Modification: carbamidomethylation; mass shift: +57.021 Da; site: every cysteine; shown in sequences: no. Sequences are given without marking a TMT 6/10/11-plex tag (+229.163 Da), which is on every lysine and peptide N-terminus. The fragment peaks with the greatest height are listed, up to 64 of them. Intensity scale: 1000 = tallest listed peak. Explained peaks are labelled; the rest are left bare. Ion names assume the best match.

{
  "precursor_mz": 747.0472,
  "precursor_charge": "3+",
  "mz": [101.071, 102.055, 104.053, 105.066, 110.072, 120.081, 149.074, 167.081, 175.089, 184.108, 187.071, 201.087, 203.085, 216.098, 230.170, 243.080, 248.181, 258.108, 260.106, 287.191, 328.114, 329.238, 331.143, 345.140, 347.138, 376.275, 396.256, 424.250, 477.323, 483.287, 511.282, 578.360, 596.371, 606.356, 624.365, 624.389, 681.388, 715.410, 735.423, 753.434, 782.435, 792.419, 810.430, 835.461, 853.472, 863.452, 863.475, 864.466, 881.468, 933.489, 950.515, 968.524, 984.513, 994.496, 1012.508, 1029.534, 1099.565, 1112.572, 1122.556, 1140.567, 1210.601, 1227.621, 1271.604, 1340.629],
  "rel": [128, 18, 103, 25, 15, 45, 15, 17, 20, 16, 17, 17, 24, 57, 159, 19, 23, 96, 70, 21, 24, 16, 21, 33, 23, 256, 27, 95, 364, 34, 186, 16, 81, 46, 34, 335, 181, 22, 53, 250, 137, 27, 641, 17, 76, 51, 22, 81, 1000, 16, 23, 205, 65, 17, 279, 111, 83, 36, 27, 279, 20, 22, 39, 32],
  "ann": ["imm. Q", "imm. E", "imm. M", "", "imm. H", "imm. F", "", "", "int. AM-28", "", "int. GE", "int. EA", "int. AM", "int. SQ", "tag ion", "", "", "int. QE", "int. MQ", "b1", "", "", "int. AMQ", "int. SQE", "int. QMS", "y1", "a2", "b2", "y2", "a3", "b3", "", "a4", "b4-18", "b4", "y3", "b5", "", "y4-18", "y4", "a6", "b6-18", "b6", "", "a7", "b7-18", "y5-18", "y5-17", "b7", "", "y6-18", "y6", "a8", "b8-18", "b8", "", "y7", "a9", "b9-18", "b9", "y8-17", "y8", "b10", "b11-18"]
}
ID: GHSLGEAMQMSQEFTK [99%]
PTMs: only the fixed ones
Precursor error: +0.8 ppm
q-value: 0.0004

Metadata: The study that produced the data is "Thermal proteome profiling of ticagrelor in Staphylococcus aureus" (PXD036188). Biological source: Staphylococcus aureus. Cells or lysate treated with ticagrelor doses, heated across a temperature range; soluble protein collected, processed by modified SP3, trypsin-digested, TMT-labelled, analysed by shotgun LC-MS/MS on a Q Exactive Orbitrap. Conditions of this sample: tmt mix: ticagrelor doses and temperatures (2D thermal proteome profiling). Protease used: trypsin. MS instrument: Q Exactive.